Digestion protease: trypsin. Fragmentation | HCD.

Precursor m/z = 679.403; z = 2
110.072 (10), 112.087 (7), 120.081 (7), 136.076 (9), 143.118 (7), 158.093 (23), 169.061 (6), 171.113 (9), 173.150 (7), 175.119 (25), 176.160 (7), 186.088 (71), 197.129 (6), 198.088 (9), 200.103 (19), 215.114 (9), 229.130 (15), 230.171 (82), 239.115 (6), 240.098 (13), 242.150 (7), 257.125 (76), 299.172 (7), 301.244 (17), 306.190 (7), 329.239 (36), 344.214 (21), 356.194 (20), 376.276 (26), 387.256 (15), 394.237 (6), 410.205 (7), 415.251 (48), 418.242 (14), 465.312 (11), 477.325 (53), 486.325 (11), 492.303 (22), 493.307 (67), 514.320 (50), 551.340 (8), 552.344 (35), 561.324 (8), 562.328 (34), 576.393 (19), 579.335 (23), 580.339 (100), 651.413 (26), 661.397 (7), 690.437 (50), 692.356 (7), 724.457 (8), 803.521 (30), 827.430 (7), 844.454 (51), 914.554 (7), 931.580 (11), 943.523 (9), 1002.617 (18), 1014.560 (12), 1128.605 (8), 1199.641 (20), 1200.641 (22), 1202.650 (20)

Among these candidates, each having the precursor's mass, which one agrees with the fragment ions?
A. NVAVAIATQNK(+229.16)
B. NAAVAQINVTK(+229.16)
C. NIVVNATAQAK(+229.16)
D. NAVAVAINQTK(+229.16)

B, sequence NAAVAQINVTK(+229.16).

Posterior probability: 99%
Peak identities: 158.093: a2, 169.061: b2-NH3, 186.088: b2, 229.130: a3, 230.171: tag ion, 239.115: b3-H2O, 240.098: b3-NH3, 242.150: AAV internal, 257.125: b3, 299.172: VAQ internal, 356.194: b4, 376.276: y1, 410.205: b5-NH3, 477.325: y2, 576.393: y3, 690.437: y4, 803.521: y5, 914.554: y6-NH3, 931.580: y6, 1002.617: y7